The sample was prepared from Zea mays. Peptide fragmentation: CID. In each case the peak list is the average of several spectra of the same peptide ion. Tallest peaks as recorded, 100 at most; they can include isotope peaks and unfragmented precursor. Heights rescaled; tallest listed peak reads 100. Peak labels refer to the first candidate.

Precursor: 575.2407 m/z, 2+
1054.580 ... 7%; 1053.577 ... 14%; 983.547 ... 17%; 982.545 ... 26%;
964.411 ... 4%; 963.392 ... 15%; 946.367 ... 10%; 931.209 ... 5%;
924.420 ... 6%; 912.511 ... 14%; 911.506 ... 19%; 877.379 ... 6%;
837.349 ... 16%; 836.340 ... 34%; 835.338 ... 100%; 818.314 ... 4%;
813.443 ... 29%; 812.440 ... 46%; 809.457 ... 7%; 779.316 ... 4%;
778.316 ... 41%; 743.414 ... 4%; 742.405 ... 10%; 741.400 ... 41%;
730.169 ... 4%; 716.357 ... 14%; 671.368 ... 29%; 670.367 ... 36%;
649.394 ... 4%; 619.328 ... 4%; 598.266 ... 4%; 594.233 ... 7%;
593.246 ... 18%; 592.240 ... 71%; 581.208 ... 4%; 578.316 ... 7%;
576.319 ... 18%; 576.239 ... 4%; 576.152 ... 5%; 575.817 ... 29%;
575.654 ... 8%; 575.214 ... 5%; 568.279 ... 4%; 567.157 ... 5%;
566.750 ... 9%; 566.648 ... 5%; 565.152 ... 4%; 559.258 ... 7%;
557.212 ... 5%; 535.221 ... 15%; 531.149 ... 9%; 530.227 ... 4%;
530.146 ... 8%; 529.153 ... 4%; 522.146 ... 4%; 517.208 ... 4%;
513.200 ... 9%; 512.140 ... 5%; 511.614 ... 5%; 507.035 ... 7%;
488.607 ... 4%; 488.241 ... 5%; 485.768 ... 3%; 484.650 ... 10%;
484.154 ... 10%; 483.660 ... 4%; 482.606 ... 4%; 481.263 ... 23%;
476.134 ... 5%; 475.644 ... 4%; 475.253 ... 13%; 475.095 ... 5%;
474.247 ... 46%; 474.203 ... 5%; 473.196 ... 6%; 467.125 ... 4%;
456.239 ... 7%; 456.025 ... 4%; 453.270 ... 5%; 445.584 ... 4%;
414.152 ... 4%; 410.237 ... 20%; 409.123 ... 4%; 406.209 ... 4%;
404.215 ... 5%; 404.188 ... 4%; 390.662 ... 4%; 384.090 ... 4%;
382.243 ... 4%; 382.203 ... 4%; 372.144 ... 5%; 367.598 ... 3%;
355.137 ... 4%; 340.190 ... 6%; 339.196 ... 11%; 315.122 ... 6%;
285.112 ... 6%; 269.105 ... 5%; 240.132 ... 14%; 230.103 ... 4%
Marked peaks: 835.338 -> y7, 592.240 -> y5, 778.316 -> y6, 836.340 -> y7 13C, 593.246 -> y5 13C, 837.349 -> y7 13C2, 535.221 -> y4, 963.392 -> y8, 946.367 -> y8-NH3, 473.196 -> y8-H2O²⁺, 315.122 -> b3, 372.144 -> b4, 779.316 -> y6 13C, 517.208 -> y4-H2O, 964.411 -> y8 13C, 818.314 -> y7-NH3
Suggested sequence: DAQGWGMNDR
Confidence: 0.99
Modified residues: none; Theoretical neutral mass: 1148.4669 Da; Residues whose order the peaks leave open: D1-A2, M7-R10